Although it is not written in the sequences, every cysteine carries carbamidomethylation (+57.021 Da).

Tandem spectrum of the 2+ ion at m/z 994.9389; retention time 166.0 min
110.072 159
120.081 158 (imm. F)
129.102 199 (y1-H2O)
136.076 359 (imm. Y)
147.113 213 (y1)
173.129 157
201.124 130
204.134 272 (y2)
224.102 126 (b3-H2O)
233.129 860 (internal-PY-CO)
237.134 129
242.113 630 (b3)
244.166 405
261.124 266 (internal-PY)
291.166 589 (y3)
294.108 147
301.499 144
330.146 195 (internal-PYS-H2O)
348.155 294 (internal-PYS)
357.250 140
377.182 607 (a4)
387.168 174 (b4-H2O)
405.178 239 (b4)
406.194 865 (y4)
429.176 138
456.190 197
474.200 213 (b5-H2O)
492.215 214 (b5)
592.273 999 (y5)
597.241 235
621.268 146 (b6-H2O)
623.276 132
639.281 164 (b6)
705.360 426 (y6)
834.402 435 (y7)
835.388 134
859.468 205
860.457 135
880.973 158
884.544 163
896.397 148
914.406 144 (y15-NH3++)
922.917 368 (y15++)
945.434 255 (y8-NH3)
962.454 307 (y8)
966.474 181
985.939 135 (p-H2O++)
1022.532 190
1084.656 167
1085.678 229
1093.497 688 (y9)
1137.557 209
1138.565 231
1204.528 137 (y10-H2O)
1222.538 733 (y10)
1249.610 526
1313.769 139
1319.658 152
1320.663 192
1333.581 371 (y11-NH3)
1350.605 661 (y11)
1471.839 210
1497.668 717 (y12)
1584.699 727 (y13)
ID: SGPYSFQEMQELWDSGK, 99%
Modifications: none
Chemical formula: C88H125N21O30S
Calculated mass: 1987.8622 Da
Precursor mass error: +0.5 ppm
Matched intensity: 72%
Backbone bonds with an ion: 15 of 16
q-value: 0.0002
Residues whose order the peaks leave open: S1-G2

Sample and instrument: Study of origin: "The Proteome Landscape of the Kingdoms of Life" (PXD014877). Experimental condition: organism: Gallus gallus; fraction: high-pH fraction 7. The protease here was trypsin. Run on Q Exactive, fragmented with HCD.